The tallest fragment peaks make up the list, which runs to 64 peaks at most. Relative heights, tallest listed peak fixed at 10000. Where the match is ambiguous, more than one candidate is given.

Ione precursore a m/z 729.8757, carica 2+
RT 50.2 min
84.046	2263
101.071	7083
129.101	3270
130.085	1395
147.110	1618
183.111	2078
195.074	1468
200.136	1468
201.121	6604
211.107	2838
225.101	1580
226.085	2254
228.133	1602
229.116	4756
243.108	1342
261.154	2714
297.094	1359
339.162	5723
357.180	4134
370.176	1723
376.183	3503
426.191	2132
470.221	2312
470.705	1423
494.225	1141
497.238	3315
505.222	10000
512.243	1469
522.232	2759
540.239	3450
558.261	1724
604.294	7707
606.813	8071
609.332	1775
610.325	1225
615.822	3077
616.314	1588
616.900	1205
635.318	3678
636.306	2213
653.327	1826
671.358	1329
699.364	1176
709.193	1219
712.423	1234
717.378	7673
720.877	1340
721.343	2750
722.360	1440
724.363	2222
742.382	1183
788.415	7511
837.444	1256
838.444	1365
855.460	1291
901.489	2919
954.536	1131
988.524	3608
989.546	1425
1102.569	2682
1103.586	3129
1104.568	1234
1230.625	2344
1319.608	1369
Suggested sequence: EVQNSLALVEDNK
Match probability: 99%
Molecular formula: C61H103N17O24; Calculated mass: 1457.7362 Da; Mass error: +0.5 ppm; Bond coverage: 10 of 12; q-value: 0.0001; Protein's organism: Haloferax mediterranei; Precursor neutral mass: 1457.737 Da
Peak identities: imm E-H2O (84.046); imm Q (101.071); y1-H2O (129.101); y1-NH3 (130.085); a2 (201.121); b2-H2O (211.107); internal-VQ (228.133); b2 (229.116); internal-QN (243.108); y2 (261.154); b3-H2O (339.162); b3 (357.180); y3 (376.183); y4 (505.222); b5-H2O (540.239); b5 (558.261); y5 (604.294); y11-H2O^2+ (606.813); y11^2+ (615.822); b6-H2O (653.327); y6-H2O (699.364); y6 (717.378); prec-H2O^2+ (720.877); b7-H2O (724.363); b7 (742.382); y7 (788.415); b8-H2O (837.444); b8-NH3 (838.444); b8 (855.460); y8 (901.489); b9 (954.536); y9 (988.524); y10 (1102.569); y11 (1230.625)

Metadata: Sample from Haloferax mediterranei ATCC 33500. Sample details: strain: R-4 (ATCC 33500); material: membrane fraction (detergent micelles); genotype: wild type; treatment: anaerobic with 50 mM nitrate (denitrifying); time: 6 days anaerobic incubation; medium: 20% salt water with 0.5% yeast extract; extract: Triton X-100 solubilised membrane proteins; method: reversed-phase peptide LC, positive ESI QTOF, Auto MS/MS. The protease here was trypsin. Fragmentation method: CID.